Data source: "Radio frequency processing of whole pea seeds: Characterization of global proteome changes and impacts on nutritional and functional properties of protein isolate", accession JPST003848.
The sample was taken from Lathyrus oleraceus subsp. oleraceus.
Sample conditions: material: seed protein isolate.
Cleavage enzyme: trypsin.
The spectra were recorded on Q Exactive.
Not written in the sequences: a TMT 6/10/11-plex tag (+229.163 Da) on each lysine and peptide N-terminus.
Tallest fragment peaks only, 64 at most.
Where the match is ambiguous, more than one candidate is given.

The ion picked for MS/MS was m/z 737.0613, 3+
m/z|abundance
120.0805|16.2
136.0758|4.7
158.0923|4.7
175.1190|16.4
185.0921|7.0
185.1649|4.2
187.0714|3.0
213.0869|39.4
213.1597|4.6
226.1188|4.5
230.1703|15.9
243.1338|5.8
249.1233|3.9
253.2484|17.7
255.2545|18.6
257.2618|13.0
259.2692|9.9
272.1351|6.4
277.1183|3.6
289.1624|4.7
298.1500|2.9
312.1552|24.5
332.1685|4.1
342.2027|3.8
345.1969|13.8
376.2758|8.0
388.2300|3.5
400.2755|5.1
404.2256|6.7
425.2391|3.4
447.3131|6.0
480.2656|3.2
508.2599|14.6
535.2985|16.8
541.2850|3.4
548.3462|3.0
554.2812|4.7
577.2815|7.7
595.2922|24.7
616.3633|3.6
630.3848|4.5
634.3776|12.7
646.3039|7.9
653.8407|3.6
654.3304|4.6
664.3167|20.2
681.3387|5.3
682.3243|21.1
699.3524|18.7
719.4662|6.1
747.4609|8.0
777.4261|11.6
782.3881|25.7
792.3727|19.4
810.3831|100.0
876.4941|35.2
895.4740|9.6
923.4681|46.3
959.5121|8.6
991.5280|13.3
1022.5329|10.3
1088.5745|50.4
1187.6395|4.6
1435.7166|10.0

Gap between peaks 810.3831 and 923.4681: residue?
The spacing comes out at 113.0850. That corresponds to leucine or isoleucine (L/I), residue mass 113.0841.

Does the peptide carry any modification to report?
No modification to report.

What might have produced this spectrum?
* DYSSQLVVPDVLEFVNR - 99%

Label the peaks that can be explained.
immonium F: 120.0805
immonium Y: 136.0758
y1-NH3+: 158.0923
y1+: 175.1190
PD-CO internal: 185.0921
LV-CO internal: 185.1649
PD internal: 213.0869
LV internal: 213.1597
intact tag: 230.1703
LE internal: 243.1338
EF-CO internal: 249.1233
y2-NH3+: 272.1351
EF internal: 277.1183
y2+: 289.1624
VPD internal: 312.1552
VLE internal: 342.2027
b1+: 345.1969
y3+: 388.2300
PDVL internal: 425.2391
a2+: 480.2656
b2+: 508.2599
y4+: 535.2985
PDVLE internal: 554.2812
b3-H2O+: 577.2815
b3+: 595.2922
a4+: 654.3304
b4-H2O+: 664.3167
b4+: 682.3243
y6+: 777.4261
a5+: 782.3881
b5-H2O+: 792.3727
b5+: 810.3831
y7+: 876.4941
a6+: 895.4740
b6+: 923.4681
y8+: 991.5280
b7+: 1022.5329
y9+: 1088.5745
y10+: 1187.6395